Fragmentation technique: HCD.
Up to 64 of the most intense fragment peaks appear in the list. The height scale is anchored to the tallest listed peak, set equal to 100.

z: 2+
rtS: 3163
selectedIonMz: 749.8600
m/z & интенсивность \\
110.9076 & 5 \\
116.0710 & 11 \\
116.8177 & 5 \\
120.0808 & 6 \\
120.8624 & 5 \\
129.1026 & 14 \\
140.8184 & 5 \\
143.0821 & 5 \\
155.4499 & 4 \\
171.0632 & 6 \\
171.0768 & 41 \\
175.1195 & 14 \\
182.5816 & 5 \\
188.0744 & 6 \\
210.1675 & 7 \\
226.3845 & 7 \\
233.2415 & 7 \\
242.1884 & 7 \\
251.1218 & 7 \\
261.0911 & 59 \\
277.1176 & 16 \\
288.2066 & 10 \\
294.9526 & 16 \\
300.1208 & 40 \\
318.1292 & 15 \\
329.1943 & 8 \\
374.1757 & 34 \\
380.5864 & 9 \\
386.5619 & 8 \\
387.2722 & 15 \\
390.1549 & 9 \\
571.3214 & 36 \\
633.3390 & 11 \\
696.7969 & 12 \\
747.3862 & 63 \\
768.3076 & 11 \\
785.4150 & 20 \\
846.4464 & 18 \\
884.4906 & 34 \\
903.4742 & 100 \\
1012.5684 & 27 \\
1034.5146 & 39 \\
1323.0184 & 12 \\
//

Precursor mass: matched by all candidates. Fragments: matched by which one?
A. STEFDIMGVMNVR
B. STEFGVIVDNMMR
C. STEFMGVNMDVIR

Candidate C. Tally of matched b and y ions: 3 for A, 3 for B and 9 for C.

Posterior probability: 99%
Ion assignments:
- y_8, 903.47
- y_6, 747.39
- b_2-H2O, 171.08
- b_3-H2O, 300.12
- y_9, 1034.51
- y_7, 846.45
- int(EF), 277.12
- y_3, 387.27
- b_3, 318.13
- y_1, 175.12
- y_5, 633.34
- y_2, 288.21
- F immonium, 120.08